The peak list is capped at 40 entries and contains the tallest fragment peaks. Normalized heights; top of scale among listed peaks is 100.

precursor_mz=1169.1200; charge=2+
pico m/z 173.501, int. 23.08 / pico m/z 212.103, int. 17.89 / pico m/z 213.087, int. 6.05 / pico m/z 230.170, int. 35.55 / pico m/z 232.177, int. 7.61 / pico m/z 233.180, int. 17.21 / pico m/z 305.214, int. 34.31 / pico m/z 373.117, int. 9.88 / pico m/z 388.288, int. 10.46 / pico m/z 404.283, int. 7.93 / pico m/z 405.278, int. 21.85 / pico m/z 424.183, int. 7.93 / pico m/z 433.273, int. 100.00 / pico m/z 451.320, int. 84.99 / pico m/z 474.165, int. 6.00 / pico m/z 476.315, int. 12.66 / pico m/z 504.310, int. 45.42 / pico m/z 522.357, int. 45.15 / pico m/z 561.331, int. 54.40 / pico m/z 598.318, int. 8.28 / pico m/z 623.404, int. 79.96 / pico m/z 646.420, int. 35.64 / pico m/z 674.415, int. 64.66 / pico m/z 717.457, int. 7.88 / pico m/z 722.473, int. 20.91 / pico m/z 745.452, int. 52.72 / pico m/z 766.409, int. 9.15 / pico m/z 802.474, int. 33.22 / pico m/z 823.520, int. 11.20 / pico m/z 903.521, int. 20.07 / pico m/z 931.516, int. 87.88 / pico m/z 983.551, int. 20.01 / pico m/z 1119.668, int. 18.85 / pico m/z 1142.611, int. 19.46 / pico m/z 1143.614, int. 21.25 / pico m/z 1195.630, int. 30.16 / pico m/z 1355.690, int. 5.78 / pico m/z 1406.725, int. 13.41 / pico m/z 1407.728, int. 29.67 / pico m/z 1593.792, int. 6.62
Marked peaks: {"b1": 433.273, "b7": 931.516, "y1": 451.320, "y3": 623.404, "b4": 674.415, "b3": 561.331, "b5": 745.452, "b2": 504.310, "y2": 522.357, "a4": 646.420, "tag ion": 305.214, "b6": 802.474, "y8": 1195.630, "a1": 405.278, "b9 iso1": 1143.614, "y4": 722.473, "a7": 903.521, "y6": 983.551, "b9": 1142.611, "int. PN": 212.103, "y10": 1406.725, "a2": 476.315, "y5": 823.520, "int. PDC(+57.02)": 373.117, "y8(2+)": 598.318, "int. PNPD": 424.183, "a5": 717.457, "int. PD": 213.087, "int. PDC(+57.02)T": 474.165}
Peptide call: (+304.21)-QAGLAGEPNPDC(+57.02)TVTAK(+304.21) (prob. 0.99)
Modifications: a TMTpro tag on the N-terminus, carbamidomethylation on C12 and a TMTpro tag on K17; Elemental formula: C87[13C]14H167N23[15N]4O33S; Error: -1.6 ppm; Share of listed intensity explained: 85%; Backbone bonds with an ion: 14 of 16; Source protein: Adenosine 5'-monophosphoramidase HINT3 (Hint3, Q8K3P7); Location: 5-21; Protein's organism: Rattus norvegicus; Measured neutral mass: 2336.225 Da; Residues whose order the peaks leave open: P8-N9, P10-D11

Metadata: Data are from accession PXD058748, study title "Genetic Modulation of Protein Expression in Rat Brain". The sample derives from Rattus norvegicus. Whole brain lysed in urea, Lys-C and trypsin digestion, 11-plex or 16-plex TMT labelling, offline basic reversed-phase fractionation, acidic LC-MS/MS on Orbitrap Fusion. The sample: material: whole brain. Digestion was done with trypsin. Fragmentation was carried out by HCD, with Orbitrap Fusion as the instrument.